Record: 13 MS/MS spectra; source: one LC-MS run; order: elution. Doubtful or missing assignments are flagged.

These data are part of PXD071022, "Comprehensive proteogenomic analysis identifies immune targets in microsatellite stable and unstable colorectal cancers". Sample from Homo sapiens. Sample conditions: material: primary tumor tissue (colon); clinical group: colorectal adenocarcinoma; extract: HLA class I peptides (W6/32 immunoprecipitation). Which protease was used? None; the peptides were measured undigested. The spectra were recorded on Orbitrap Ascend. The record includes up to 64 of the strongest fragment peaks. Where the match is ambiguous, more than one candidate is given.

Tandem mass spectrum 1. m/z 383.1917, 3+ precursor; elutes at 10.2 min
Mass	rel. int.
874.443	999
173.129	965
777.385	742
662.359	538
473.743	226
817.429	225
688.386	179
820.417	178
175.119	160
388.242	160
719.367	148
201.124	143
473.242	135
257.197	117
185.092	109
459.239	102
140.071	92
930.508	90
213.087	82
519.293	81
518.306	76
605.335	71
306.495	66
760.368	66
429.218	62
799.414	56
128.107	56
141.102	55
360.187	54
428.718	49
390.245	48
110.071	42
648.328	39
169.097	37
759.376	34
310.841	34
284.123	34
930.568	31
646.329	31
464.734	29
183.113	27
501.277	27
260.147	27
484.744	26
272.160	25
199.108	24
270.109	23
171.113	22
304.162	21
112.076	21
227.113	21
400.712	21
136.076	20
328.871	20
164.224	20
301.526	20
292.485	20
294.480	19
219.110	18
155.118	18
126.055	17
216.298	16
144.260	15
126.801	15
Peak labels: 175.119 y1 | 304.162 y2 | 519.293 y4 | 260.147 y4++ | 648.328 y5 | 719.367 y6 | 360.187 y6++ | 820.417 y7 | 459.239 y8++ | 306.495 y8+++ | 501.277 y4-H2O | 213.087 b2-H2O
Best hit: ETPTAESKER, probability 0.90
Mods: none
Mass error: +1.4 ppm
Likely co-fragmented peptide: TVAPDGSQSKR, charge 3, m/z 382.54; its peaks: 201.124 b2 | 272.160 b3 | 390.245 y3 | 518.306 y4 | 605.335 y5 | 662.359 y6 | 777.385 y7 | 874.443 y8

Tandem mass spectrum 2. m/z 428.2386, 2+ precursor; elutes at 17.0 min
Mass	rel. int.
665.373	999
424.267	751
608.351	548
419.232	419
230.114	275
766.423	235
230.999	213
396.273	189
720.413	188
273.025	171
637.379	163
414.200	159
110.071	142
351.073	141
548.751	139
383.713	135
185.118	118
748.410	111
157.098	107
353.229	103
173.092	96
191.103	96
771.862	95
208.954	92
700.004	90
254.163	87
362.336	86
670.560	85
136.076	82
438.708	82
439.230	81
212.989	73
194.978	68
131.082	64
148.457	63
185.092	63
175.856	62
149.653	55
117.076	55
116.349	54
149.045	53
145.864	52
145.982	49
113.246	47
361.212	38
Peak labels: 191.103 y2 | 254.163 b2 | 353.229 b3 | 424.267 b4 | 608.351 b6 | 665.373 b7 | 766.423 b8 | 383.713 b8++ | 173.092 y2-H2O | 230.114 y3-H2O | 414.200 y5-H2O | 748.410 b8-H2O | 396.273 a4 | 637.379 a7 | 419.232 precursor-H2O++ | 157.098 PS-CO internal | 185.092 PS internal
Best hit: RPVAPSGTA, probability 0.99
Mods: none
Mass error: +1.9 ppm

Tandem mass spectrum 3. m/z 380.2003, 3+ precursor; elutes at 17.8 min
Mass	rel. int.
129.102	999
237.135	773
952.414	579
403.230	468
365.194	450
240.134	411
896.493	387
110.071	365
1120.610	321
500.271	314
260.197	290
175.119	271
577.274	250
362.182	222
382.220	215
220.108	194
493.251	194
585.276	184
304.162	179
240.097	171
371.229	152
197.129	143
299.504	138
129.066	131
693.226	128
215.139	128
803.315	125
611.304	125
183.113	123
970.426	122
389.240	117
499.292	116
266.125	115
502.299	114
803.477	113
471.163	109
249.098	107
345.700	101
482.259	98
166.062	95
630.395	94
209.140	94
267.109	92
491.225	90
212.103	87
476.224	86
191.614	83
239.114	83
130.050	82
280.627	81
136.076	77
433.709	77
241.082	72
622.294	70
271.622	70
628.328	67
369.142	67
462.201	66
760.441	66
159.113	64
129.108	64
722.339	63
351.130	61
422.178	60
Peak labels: 260.197 y2 | 389.240 y3 | 237.135 b2 | 365.194 b3 | 493.251 b4 | 622.294 b5 | 371.229 y3-H2O | 499.292 y4-H2O | 500.271 y4-NH3 | 628.328 y5-H2O | 476.224 b4-NH3 | 209.140 a2 | 110.071 immonium H
Best hit: VHQQEQEKL, probability 0.99
Mods: none
Mass error: +1.1 ppm
Likely co-fragmented peptide: EIHEKVVER, charge 3, m/z 380.21; its peaks: 175.119 y1 | 304.162 y2 | 403.230 y3 | 502.299 y4 | 630.395 y5 | 896.493 y7

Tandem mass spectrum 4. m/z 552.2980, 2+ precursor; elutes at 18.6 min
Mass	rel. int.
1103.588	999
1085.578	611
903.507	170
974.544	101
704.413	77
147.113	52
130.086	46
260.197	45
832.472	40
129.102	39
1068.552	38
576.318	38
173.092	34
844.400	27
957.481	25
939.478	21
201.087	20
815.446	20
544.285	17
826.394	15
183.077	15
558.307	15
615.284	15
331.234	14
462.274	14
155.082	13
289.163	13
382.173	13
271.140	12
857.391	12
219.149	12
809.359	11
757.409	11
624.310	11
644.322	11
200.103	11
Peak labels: 147.113 y1 | 260.197 y2 | 331.234 y3 | 462.274 y4 | 576.318 y5 | 704.413 y6 | 832.472 y7 | 903.507 y8 | 974.544 y9 | 201.087 b2 | 844.400 b8 | 957.481 b9 | 129.102 y1-H2O | 130.086 y1-NH3 | 815.446 y7-NH3 | 183.077 b2-H2O | 382.173 b4-H2O | 624.310 b6-H2O | 826.394 b8-H2O | 939.478 b9-H2O | 173.092 a2 | 1103.588 precursor | 271.140 AAQ internal
Best hit: EAAQKNMALK, probability 0.99
Mods: none
Mass error: +0.9 ppm

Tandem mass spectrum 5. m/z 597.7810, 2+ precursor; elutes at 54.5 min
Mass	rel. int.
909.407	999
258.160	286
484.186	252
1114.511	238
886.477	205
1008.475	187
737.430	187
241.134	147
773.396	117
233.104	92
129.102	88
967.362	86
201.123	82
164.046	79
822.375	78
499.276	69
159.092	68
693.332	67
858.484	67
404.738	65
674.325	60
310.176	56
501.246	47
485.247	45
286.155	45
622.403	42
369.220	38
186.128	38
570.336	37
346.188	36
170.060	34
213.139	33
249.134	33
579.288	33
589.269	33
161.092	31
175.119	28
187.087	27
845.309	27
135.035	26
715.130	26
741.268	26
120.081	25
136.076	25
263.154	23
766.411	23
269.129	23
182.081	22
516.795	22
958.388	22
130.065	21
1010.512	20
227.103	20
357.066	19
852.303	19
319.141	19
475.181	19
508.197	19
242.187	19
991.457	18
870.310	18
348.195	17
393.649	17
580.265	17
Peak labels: 175.119 y1 | 579.288 y4 | 693.332 y5 | 822.375 y6 | 909.407 y7 | 1008.475 y8 | 286.155 b2 | 991.457 y8-NH3 | 258.160 a2 | 589.269 precursor-NH3++ | 120.081 immonium F | 159.092 immonium W
Best hit: WVSENFQER, probability 0.99
Mods: none
Mass error: +0.8 ppm

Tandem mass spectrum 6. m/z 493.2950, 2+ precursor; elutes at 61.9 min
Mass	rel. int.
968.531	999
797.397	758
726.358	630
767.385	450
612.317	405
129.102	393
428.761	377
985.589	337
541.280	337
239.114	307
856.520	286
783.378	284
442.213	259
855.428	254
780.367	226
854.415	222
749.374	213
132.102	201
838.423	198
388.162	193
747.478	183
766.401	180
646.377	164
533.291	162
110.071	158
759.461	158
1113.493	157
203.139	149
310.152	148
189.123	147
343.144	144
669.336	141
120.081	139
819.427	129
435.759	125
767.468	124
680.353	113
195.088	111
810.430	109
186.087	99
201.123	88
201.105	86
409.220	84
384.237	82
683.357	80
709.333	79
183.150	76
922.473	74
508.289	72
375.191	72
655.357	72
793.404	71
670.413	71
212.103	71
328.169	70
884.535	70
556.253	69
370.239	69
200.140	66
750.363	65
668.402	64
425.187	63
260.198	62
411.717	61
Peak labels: 132.102 y1 | 260.198 y2 | 747.478 y7 | 884.535 y8 | 239.114 b2 | 310.152 b3 | 409.220 b4 | 508.289 b5 | 655.357 b6 | 985.589 precursor | 110.071 immonium H | 120.081 immonium F
Best hit: THAVVFAKL, probability 0.90
Mods: none
Mass error: -0.2 ppm

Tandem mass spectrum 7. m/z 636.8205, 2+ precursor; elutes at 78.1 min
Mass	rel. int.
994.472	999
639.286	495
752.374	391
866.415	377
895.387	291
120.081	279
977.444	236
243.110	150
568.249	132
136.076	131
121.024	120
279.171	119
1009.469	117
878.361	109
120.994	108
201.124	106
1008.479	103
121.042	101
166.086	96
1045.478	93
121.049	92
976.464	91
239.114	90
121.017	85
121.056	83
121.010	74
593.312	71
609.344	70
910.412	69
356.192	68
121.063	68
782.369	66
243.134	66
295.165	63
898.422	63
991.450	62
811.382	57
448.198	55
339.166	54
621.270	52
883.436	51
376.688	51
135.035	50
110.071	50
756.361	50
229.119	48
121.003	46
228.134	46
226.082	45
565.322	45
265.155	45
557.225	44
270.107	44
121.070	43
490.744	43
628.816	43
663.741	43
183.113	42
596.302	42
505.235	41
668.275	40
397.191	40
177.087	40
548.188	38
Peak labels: 166.086 y1 | 279.171 y2 | 239.114 b2 | 568.249 b5 | 639.286 b6 | 752.374 b7 | 376.688 b7++ | 866.415 b8 | 994.472 b9 | 621.270 b6-H2O | 976.464 b9-H2O | 977.444 b9-NH3 | 228.134 LN internal | 243.110 NQ internal | 356.192 LNQ internal | 110.071 immonium H | 120.081 immonium F
Best hit: THSNQALNQLF, probability 0.99
Mods: none
Mass error: +0.5 ppm

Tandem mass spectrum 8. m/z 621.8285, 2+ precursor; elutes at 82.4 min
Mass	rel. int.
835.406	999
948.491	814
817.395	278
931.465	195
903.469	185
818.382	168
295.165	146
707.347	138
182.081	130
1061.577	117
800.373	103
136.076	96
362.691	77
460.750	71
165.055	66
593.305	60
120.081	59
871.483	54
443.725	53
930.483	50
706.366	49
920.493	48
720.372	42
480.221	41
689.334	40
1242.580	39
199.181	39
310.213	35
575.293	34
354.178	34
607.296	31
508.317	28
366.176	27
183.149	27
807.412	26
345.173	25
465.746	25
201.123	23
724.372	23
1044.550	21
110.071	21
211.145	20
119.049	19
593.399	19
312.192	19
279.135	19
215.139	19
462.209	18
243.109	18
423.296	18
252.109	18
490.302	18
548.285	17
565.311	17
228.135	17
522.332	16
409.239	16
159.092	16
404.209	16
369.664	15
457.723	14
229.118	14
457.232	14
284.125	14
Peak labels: 182.081 y1 | 295.165 y2 | 229.118 b2 | 366.176 b3 | 480.221 b4 | 593.305 b5 | 707.347 b6 | 354.178 b6++ | 835.406 b7 | 948.491 b8 | 1061.577 b9 | 462.209 b4-H2O | 575.293 b5-H2O | 689.334 b6-H2O | 345.173 b6-H2O++ | 817.395 b7-H2O | 818.382 b7-NH3 | 930.483 b8-H2O | 931.465 b8-NH3 | 465.746 b8-H2O++ | 1044.550 b9-NH3 | 201.123 a2 | 565.311 a5 | 807.412 a7 | 920.493 a8 | 228.135 NL internal | 243.109 NQ internal | 252.109 HN internal | 110.071 immonium H | 136.076 immonium Y
Best hit: EVHNLNQLLY, probability 0.99
Mods: none
Mass error: +1.6 ppm

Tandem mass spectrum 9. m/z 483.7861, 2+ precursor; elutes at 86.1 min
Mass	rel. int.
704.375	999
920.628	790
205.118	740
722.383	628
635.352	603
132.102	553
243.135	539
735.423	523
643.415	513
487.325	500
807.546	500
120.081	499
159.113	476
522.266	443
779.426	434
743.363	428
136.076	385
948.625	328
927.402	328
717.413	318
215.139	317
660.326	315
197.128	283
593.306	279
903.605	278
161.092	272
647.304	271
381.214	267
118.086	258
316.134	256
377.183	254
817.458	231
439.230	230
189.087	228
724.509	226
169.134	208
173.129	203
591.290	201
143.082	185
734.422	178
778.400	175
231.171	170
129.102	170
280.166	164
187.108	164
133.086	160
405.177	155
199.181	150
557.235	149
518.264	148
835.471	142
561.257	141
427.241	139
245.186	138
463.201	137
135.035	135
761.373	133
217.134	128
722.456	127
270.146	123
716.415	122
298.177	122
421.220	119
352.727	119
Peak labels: 132.102 y1 | 245.186 y2 | 421.220 b3 | 522.266 b4 | 635.352 b5 | 722.383 b6 | 835.471 b7 | 704.375 b6-H2O | 817.458 b7-H2O | 136.076 immonium Y
Best hit: RYTTLSLL, probability 0.75 or LHAEAISLL, probability 0.15

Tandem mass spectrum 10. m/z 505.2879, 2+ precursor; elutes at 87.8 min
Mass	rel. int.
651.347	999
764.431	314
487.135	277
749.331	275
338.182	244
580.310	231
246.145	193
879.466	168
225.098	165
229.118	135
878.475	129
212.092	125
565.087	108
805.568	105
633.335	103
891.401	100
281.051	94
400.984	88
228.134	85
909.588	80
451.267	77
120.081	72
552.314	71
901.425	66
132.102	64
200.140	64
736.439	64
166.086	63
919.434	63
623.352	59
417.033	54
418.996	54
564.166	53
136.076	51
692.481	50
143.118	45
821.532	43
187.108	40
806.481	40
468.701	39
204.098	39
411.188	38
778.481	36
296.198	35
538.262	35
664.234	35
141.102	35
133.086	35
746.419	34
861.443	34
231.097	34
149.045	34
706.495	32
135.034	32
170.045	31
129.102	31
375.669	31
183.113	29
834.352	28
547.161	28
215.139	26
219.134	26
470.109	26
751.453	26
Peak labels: 132.102 y1 | 246.145 y2 | 225.098 b2 | 338.182 b3 | 451.267 b4 | 580.310 b5 | 651.347 b6 | 764.431 b7 | 878.475 b8 | 228.134 y2-H2O | 229.118 y2-NH3 | 633.335 b6-H2O | 746.419 b7-H2O | 861.443 b8-NH3 | 552.314 a5 | 623.352 a6 | 736.439 a7
Best hit: SHILEAINI, probability 0.99
Mods: none
Mass error: +0.8 ppm

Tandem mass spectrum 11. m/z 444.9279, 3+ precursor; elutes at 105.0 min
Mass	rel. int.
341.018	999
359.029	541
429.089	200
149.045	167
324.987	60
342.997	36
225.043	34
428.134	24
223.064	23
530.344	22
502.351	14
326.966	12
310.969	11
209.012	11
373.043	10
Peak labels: 530.344 b4 | 502.351 a4
Best hit: FRLLVEKEWL, probability 0.60

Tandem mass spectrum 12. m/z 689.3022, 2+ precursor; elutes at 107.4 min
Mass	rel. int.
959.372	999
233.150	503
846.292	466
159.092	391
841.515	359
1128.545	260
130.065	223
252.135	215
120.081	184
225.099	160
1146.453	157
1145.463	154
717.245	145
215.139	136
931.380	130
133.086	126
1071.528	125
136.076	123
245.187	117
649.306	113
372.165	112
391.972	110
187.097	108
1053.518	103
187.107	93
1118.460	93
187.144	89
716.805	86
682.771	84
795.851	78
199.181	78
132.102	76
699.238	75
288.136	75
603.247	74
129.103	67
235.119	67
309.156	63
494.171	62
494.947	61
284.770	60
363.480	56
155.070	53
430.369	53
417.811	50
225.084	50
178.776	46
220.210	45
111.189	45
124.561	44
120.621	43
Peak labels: 132.102 y1 | 233.150 y2 | 225.099 b2 | 372.165 b3 | 717.245 b6 | 846.292 b7 | 959.372 b8 | 1145.463 b9 | 215.139 y2-H2O | 699.238 b6-H2O | 931.380 a8 | 288.136 WT internal | 120.081 immonium F | 159.092 immonium W
Best hit: SHFDDDELWTL, probability 0.99
Mods: none
Mass error: +1.0 ppm

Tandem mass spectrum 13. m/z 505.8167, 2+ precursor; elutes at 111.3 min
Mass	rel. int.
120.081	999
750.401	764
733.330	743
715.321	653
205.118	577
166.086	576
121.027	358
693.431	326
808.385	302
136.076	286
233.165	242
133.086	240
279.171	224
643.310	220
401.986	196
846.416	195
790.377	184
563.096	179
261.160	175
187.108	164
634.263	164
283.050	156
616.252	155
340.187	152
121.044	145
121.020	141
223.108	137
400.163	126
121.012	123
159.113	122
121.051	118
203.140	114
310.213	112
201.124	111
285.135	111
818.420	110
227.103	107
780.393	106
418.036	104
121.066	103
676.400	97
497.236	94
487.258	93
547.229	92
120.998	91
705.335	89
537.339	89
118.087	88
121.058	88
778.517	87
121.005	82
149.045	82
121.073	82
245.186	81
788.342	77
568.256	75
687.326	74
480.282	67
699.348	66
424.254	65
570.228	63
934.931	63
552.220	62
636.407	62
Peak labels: 118.087 y1 | 205.118 y2 | 310.213 b3 | 537.339 b5 | 636.407 b6 | 693.431 b7 | 187.108 y2-H2O | 676.400 b7-NH3
Best hit: LPVINVGISV, probability 0.90
Mods: none
Mass error: +1.6 ppm